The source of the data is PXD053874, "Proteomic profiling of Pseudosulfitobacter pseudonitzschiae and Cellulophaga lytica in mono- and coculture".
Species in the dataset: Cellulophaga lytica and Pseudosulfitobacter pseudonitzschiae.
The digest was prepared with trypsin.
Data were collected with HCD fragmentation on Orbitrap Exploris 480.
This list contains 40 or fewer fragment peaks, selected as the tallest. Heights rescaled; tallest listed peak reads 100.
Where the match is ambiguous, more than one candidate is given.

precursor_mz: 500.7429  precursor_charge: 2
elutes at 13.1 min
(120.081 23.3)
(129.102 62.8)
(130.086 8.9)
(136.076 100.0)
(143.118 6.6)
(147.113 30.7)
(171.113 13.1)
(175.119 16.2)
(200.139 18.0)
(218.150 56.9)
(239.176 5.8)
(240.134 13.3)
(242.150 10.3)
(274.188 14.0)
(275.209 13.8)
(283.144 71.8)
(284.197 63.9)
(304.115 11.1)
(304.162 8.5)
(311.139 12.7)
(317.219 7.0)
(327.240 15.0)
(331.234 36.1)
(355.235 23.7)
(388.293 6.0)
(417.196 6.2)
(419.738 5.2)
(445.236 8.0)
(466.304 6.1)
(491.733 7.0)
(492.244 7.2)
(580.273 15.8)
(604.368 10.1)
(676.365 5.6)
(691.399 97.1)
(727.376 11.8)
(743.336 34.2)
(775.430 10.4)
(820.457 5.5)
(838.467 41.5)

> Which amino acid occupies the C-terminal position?
Residue: arginine (R).

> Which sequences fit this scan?
- EKYFEER (98%)

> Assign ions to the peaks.
  120.08 immonium F
  136.08 immonium Y
  175.12 y1+
  240.13 b2-H2O+
  304.16 y2+
  491.73 p-H2O++
  580.27 y4+
  743.34 y5+
Probably co-isolated: YFSSEIKK (2+, m/z 501.27): y1+ 147.11, y2+ 275.21, b2+ 311.14, y3+ 388.29, y5+ 604.37, y6+ 691.40, y7+ 838.47